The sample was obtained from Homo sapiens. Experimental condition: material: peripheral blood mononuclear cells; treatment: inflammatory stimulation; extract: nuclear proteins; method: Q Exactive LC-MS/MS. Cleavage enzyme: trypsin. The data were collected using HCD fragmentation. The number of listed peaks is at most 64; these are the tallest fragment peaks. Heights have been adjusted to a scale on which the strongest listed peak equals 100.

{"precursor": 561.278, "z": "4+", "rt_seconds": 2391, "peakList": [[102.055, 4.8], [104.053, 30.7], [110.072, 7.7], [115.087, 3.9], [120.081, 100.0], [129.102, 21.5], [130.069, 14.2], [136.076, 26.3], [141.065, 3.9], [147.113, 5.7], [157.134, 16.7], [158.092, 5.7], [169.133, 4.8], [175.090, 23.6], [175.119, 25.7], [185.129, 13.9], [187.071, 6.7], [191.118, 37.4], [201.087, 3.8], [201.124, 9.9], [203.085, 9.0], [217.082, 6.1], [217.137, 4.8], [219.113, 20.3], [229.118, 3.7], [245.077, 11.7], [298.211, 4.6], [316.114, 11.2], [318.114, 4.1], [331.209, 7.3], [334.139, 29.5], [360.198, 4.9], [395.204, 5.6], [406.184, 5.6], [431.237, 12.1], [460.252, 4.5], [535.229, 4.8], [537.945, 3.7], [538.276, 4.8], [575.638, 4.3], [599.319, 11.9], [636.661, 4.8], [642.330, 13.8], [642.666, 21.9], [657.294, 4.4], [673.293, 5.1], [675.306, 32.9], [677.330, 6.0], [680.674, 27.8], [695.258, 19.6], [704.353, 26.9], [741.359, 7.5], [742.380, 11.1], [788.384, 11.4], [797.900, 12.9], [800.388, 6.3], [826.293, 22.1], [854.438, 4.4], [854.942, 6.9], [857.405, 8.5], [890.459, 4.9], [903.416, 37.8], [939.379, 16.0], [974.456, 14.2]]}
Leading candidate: MADEAILQERERGGPEEGVR - 0.99
Elemental formula: C91H152N30O34S
Theoretical neutral mass: 2241.0808 Da
Matched intensity: 33%
Cleavages seen: 10 of 19
Organism: Homo sapiens
Precursor neutral mass: 2241.083 Da
Order not fixed by the main ion series: L7-R12, G13-E16, G18-V19
Marked peaks:
102.055 → imm E
104.053 → imm M
158.092 → y1-NH3
175.090 → a2
175.119 → y1
203.085 → b2
316.114 → internal ADE
318.114 → b3
331.209 → y3
460.252 → y4
537.945 → y14 3+
538.276 → y14 3+ iso1
575.638 → y15 3+
599.319 → y16 3+
642.330 → y17 3+
642.666 → y17 3+ iso1
677.330 → y12-NH3 2+
680.674 → y18 3+
704.353 → y19 3+
741.359 → b13-H2O 2+
797.900 → y14-NH3 2+
800.388 → y8
854.438 → y15-NH3 2+
854.942 → y15-NH3 2+ iso1
Looks chimeric with: ALLMC(+57.02)EAC(+57.02)R, 2+, precursor 562.26. Ions: b2 185.129, b3 298.211, y3 406.184, y4 535.229, y5 695.258, y7 939.379